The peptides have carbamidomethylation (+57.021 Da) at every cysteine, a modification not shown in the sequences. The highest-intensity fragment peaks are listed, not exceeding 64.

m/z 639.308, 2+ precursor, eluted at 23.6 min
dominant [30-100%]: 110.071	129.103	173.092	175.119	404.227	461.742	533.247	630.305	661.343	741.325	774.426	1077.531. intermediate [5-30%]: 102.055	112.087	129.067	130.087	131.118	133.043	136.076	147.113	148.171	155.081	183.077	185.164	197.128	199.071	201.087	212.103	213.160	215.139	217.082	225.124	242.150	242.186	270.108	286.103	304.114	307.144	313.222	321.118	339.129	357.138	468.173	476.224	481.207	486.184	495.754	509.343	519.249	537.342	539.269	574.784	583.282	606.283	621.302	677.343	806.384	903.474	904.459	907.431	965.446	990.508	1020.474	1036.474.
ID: EASSELKGWDR
Assignment confidence: confident, 99%
Modifications: none; Molecular formula: C54H84N16O20; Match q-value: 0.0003; Protein: Protein disulfide-isomerase (M513_04105, A0A085NG06); Position in protein: 465-475; Protein's organism: Trichuris suis
Assigned peaks: a1 (102.055), R-NH3 immonium (112.087), a2 (173.092), y1 (175.119), b2-H2O (183.077), int. SE-H2O (199.071), b2 (201.087), int. SE (217.082), int. LK (242.186), b3-H2O (270.108), int. SSE-H2O (286.103), int. SSE (304.114), b4-H2O (357.138), y3 (476.224), b5-H2O (486.184), y8^2 (495.754), y4 (533.247), y9^2 (539.269), y10^2 (574.784), precursor-H2O^2 (630.305), y5 (661.343), y6 (774.426), y7 (903.474), y8 (990.508), y9 (1077.531)

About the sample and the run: Sample origin: Trichuris suis. Digestion: trypsin. Instrument | Q Exactive.